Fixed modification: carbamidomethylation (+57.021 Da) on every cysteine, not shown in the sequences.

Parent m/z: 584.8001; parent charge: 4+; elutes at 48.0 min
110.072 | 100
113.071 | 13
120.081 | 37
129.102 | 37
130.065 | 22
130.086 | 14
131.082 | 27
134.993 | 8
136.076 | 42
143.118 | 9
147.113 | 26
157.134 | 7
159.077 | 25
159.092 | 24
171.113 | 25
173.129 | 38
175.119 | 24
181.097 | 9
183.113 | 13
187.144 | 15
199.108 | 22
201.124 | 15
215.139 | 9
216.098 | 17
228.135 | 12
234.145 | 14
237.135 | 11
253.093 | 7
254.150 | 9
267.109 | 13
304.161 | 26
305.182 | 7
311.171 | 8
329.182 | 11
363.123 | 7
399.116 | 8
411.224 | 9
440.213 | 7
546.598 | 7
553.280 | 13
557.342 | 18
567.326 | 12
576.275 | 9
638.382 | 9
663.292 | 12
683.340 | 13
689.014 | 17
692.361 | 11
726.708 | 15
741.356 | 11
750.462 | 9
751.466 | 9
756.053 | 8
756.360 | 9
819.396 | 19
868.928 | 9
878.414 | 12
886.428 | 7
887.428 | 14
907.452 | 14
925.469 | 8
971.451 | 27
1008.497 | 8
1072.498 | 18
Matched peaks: 147.113 y1 | 234.145 y2 | 305.182 y3 | 741.356 y6 | 878.414 y7 | 819.396 y14^2 | 546.598 y14^3 | 868.928 y15^2 | 925.469 y16^2 | 689.014 y18^3 | 726.708 y19^3 | 159.077 b2 | 129.102 y1-18 | 130.086 y1-17 | 254.150 b3-18 | 131.082 a2 | 311.171 internal-LNT-18 | 329.182 internal-LNT | 110.072 imm. H | 136.076 imm. Y | 159.092 imm. W
Putative peptide: ASLNTLVHELGHSVHSWYASK (very high)
PTMs: none; Calculated monoisotopic mass: 2335.1709 Da; Precursor mass error: +0.2 ppm; Bond coverage: 10 of 20; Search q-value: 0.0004; Observed mass: 2335.171 Da

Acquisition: The digestion used trypsin. MS/MS acquired on Q Exactive.